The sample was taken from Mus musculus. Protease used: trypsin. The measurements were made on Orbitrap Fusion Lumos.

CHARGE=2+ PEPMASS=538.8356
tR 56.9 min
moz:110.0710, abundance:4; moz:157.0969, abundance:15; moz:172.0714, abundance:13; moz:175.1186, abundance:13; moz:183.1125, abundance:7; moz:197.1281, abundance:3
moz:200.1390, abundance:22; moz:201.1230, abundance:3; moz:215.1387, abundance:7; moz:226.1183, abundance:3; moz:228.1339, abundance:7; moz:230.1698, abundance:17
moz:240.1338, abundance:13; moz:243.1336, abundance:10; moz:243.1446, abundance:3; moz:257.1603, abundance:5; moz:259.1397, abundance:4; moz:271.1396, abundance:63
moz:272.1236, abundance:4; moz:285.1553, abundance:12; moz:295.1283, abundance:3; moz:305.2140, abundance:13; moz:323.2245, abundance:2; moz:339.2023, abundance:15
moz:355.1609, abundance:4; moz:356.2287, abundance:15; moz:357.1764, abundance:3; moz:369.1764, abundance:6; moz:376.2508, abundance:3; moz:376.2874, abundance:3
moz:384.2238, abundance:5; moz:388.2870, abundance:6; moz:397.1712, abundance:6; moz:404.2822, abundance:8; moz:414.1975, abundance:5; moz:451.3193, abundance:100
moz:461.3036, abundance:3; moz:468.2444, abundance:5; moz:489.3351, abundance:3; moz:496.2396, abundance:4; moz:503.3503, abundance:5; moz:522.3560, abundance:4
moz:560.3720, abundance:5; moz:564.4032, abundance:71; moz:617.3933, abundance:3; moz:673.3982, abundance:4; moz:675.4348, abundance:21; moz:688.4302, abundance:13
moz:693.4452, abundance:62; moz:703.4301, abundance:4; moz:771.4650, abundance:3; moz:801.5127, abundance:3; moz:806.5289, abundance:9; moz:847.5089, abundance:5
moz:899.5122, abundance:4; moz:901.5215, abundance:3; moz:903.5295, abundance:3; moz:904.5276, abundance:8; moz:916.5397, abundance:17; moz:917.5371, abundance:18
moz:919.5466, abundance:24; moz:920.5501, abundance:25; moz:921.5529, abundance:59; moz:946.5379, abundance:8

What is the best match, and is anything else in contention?
VGNIEIK[TMTpro] (95%)

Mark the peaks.
y1 (451.3193); y2 (564.4032); b3 (271.1396); y3 (693.4452); internal NI-CO (200.1390); y3-H2O (675.4348); b2 (157.0969); a4 (356.2287); internal GN (172.0714); cleaved tag (305.2140); internal GNI (285.1553); internal IE (243.1336); y4 (806.5289); internal NI (228.1339); internal IE-CO (215.1387); internal GNIE (414.1975); b4 (384.2238); b5-NH3 (496.2396); a3 (243.1446); internal NIE (357.1764)

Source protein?
Actin-related protein 2 (Actr2, P61161), residues 47 to 53 (not unique: other genes encoding it, 1).

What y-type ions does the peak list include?
y1, y2, y3 and y4.

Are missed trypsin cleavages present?
None present.